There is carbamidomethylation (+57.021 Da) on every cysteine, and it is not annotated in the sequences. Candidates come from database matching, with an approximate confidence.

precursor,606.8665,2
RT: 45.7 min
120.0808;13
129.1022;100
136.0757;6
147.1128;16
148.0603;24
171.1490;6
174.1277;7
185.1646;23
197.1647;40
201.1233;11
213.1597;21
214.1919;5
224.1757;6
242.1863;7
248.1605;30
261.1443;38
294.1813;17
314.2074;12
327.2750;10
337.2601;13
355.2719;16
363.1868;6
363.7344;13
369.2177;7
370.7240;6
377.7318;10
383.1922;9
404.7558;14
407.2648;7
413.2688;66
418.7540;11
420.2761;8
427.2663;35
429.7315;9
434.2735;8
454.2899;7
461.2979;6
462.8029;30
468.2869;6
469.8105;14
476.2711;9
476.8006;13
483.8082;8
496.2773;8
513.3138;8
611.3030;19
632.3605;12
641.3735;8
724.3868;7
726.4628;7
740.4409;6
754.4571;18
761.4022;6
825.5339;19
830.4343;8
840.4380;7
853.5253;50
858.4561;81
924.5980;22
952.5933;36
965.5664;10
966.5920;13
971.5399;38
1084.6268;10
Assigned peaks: 147.1128 -> y1+, 248.1605 -> y2+, 363.1868 -> y3+, 476.2711 -> y4+, 632.3605 -> y6+, 761.4022 -> y7+, 858.4561 -> y8+, 429.7315 -> y8++, 971.5399 -> y9+, 1084.6268 -> y10+, 242.1863 -> b2+, 355.2719 -> b3+, 965.5664 -> b9+, 129.1022 -> y1-H2O+, 840.4380 -> y8-H2O+, 224.1757 -> b2-H2O+, 337.2601 -> b3-H2O+, 214.1919 -> a2+, 327.2750 -> a3+, 383.1922 -> PEGV internal, 496.2773 -> PEGVL internal, 611.3030 -> PEGVLD internal
Putative peptide: KILPEGVLDTK - strong, 90%
PTMs: none
Bonds covered: 9 of 10
Protein match: 5'-nucleotidase/2',3'-cyclic phosphodiesterase-like hydrolase (Ferpe_1001, H9UC67)
Residues: 506-516
Protein's organism: Fervidobacterium pennivorans
Neutral mass: 1211.718 Da
Order not fixed by the main ion series: G6-V7

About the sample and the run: Sample organism: Fervidobacterium pennivorans DSM 9078. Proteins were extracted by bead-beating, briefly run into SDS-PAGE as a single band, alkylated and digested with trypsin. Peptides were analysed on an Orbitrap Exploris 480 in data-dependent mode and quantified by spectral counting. Conditions of this sample: strain: DSM 9078; genome: CP003260. Peptides were generated by digestion with trypsin. The mass spectrometer was Orbitrap Exploris 480.